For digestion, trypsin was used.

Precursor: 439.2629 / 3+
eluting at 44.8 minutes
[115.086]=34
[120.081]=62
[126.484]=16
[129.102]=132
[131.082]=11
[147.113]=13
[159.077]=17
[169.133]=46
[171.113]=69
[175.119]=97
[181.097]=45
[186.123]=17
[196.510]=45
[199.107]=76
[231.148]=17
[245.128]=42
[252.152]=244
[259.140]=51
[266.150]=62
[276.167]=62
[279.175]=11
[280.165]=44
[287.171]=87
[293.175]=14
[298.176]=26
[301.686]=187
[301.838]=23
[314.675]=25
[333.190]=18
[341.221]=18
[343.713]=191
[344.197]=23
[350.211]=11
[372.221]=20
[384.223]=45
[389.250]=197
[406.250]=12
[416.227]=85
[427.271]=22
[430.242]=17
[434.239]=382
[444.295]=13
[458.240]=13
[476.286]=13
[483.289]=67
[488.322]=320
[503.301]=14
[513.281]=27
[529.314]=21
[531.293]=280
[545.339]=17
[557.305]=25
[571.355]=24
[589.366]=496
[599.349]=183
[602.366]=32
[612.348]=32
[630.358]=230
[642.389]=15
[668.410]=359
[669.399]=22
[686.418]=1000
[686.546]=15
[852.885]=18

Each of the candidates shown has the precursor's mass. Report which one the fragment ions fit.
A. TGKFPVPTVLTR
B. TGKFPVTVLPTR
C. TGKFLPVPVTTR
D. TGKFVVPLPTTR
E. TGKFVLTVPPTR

A
Matched b and y ions per candidate: 13 for A, 10 for B, 7 for C, 5 for D and 5 for E.

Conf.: 0.99
Peaks accounted for: 120.081 Imm-F | 131.082 a2 | 159.077 b2 | 171.113 internal PT-CO | 175.119 y1 | 181.097 internal PT-H2O | 186.123 y3-H2O^2 | 199.107 internal PT | 245.128 internal FP | 259.140 y2-NH3 | 266.150 b5^2 | 276.167 y2 | 280.165 internal VPT-H2O | 287.171 b3 | 298.176 internal VPT | 333.190 internal GKF | 343.713 y6^2 | 344.197 internal FPV | 372.221 y3-NH3 | 389.250 y3 | 416.227 b4-H2O | 430.242 internal GKFP | 434.239 b4 | 488.322 y4 | 503.301 a5 | 513.281 b5-H2O | 531.293 b5 | 571.355 y5-H2O | 589.366 y5 | 599.349 y11-NH3^2 | 602.366 a6 | 612.348 b6-H2O | 630.358 b6 | 668.410 y6-H2O | 686.418 y6